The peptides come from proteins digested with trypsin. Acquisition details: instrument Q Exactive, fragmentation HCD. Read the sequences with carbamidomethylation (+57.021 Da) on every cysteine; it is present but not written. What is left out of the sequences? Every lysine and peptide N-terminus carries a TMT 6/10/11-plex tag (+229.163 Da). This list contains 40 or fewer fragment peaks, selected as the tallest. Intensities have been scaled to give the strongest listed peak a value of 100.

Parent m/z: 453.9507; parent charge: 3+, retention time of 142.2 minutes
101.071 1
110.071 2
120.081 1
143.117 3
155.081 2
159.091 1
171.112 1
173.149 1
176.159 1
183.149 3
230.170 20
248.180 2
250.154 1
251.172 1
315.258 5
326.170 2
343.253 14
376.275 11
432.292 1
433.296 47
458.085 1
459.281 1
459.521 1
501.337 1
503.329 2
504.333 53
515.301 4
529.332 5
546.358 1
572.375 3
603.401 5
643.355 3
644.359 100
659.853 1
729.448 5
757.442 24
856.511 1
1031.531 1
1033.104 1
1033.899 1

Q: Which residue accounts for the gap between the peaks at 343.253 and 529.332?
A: A gap of 186.079 fits tryptophan (W), residue mass 186.079.

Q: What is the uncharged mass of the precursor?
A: It is 1358.830 Da, since (m/z − 1.00728) × 3 gives that value.

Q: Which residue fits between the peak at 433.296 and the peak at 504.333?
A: The interval measures 71.037 and matches alanine (A), residue mass 71.037.

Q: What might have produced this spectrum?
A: LWDLVAGK, very strong

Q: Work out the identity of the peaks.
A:
ion	m/z
int(VA-CO)	143.117
imm. W	159.091
int(VA)	171.112
cleaved tag	230.170
a1	315.258
b1	343.253
y1	376.275
y2	433.296
a2	501.337
y3	504.333
b2	529.332
y4	603.401
b3	644.359
a4	729.448
b4	757.442
b5	856.511